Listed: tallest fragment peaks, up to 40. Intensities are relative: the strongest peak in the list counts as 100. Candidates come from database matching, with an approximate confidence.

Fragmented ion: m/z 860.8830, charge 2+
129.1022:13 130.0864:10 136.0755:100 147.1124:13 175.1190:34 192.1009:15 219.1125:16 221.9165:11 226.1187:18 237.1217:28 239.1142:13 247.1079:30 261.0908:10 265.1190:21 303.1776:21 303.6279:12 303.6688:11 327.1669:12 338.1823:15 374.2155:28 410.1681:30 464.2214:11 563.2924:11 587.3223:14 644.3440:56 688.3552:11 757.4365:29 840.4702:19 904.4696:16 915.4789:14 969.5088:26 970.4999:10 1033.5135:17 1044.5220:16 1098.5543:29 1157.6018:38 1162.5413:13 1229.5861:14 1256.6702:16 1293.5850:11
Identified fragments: y1 = 175.1190; y3 = 303.1776; y4 = 374.2155; y6 = 587.3223; y7 = 644.3440; y8 = 757.4365; y9 = 904.4696; y10 = 1033.5135; y11 = 1162.5413; y12 = 1293.5850; b2 = 265.1190; y9-CH4SO = 840.4702; y10-CH4SO = 969.5088; y11-CH4SO = 1098.5543; b2-H2O = 247.1079; b3-H2O = 410.1681; a2 = 237.1217; internal ME = 261.0908; Y immonium = 136.0755
Hits:
1. YTYMEEM(+15.99)LGNVAGAR (99%)
Elemental formula: C73H113N19O25S2
Calculated monoisotopic mass: 1719.7596 Da
Error: -4.8 ppm
Matched intensity: 64%
Protein's organism: Homo sapiens
Measured neutral mass: 1719.751 Da
Order taken from the database: Y1-T2, N10-V11, G13-A14

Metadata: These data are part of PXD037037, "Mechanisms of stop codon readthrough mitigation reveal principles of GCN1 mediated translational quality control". Organisms in this study: Caenorhabditis elegans and Homo sapiens. Proteins were cut into peptides with trypsin. The mass spectrometer used was Q Exactive HF, with HCD as the fragmentation method.